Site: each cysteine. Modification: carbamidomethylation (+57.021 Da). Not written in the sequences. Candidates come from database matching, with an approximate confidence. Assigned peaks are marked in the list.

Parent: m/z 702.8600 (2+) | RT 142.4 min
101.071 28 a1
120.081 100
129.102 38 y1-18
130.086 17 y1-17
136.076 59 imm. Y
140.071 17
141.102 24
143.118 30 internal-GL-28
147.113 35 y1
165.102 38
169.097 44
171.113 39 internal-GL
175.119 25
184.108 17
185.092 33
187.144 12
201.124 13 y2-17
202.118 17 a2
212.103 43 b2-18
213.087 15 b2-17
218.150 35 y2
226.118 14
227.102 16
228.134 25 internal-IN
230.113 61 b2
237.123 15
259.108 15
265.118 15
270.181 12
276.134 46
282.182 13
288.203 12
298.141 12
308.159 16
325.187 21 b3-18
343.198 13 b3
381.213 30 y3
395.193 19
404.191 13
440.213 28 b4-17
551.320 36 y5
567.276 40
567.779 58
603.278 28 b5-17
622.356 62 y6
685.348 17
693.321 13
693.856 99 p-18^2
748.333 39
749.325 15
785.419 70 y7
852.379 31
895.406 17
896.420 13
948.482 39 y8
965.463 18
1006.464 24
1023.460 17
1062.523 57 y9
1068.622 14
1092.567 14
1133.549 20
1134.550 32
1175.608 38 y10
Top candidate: QTINYYAGLYAK
Certainty: high, 99%
Modifications: none | Formula: C66H97N15O19 | Mass error: -2.2 ppm | Backbone bonds with an ion: 9 of 11 | Observed mass: 1403.705 Da | Specificity: one end was not made by the enzyme

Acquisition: The sample: organism: Synechococcus; treatment: uninfected. Digested with trypsin. Instrument: Q Exactive (fragmentation by HCD).